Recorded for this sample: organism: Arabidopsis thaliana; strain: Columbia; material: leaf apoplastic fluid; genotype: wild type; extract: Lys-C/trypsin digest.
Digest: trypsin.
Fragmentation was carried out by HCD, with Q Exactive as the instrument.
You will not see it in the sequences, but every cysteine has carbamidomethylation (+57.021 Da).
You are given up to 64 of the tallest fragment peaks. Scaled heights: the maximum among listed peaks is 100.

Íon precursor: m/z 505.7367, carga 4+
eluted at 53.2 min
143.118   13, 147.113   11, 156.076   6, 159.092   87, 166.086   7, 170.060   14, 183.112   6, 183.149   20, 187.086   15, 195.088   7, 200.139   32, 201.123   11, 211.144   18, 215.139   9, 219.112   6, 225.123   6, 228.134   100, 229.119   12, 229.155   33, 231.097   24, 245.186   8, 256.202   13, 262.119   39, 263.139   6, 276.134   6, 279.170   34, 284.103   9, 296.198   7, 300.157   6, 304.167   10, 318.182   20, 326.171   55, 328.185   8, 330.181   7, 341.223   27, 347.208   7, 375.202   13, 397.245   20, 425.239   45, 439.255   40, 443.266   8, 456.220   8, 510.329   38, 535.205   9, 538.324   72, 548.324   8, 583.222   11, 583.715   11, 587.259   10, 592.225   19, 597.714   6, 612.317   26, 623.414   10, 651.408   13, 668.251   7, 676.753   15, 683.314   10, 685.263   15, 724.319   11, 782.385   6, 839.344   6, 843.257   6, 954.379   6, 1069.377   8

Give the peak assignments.
  147.113 y_1
  456.220 y_4
  587.259 y_5
  724.319 y_6
  839.344 y_7
  954.379 y_8
  535.205 y_9^2
  592.225 y_10^2
  685.263 y_11^2
  211.144 b_2
  439.255 b_4
  538.324 b_5
  651.408 b_6
  583.222 y_10-H2O^2
  583.715 y_10-NH3^2
  676.753 y_11-NH3^2
  183.149 a_2
  510.329 a_5
  623.414 a_6
  326.171 int. PLD
  328.185 int. LDV
  425.239 int. PLDV
  159.092 Imm-W

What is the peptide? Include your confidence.
  IPLDVIWNDDDHMDGHK	99%

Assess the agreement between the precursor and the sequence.
Computed m/z 505.7362, giving +1.0 ppm error.

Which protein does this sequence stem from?
Alpha-xylosidase 1 (XYL1, Q9S7Y7, Arabidopsis thaliana), residues 320 to 336; number of other genes with the same peptide: 1.

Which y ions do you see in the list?
y1, y4, y5, y6, y7, y8, y9, y10 and y11.

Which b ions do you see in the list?
b2, b4, b5 and b6.